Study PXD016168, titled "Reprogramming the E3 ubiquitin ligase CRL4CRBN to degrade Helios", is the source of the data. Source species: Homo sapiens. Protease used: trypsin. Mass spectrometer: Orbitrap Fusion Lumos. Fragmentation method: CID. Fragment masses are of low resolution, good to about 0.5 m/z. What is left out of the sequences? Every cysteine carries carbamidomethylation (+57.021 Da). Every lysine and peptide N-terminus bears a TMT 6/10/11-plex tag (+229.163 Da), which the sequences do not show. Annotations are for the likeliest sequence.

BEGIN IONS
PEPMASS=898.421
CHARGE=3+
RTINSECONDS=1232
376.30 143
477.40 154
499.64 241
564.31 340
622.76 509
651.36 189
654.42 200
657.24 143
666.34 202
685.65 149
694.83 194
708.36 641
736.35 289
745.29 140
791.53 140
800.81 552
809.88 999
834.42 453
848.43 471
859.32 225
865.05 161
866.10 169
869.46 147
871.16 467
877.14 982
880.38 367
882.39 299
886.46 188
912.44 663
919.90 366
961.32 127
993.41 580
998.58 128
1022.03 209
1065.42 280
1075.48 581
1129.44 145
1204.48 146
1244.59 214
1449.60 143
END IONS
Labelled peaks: y1 +K (376.30), y2 +T (477.40), y3 +S (564.31), y4 +S (651.36), y5 +G (708.36), y7 +GM(+15.99) (912.44), y8 +Y (1075.48), y9 +E (1204.48), y12 +SGT (1449.60), y14^2+ +MD (848.43), b4 (654.42), b6 +SQ (869.46), b7 +E (998.58), b7^2+ (499.64), b8 +M (1129.44), b9 +D (1244.59), b9^2+ (622.76), b10^2+ +S (666.34), b11^2+ +G (694.83), b12^2+ +T (745.29), b13^2+ +E (809.88), b15^2+ +YG (919.90), b16^2+ +M(+15.99) (993.41), b17^2+ +G (1022.03), b18^2+ +S (1065.42), b10-H2O^2+ (657.24), b12-H2O^2+ (736.35), b13-H2O^2+ (800.81), b14-H2O^2+ (882.39)
Top candidate: VSTHSQEMDSGTEYGM(+15.99)GSSTK (0.99)
Modifications: oxidation on M16
Bonds covered: 16 of 20
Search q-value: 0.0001
Organism: Homo sapiens
Measured neutral mass: 2692.241 Da
Stretches of unproven order: V1-H4, S5-Q6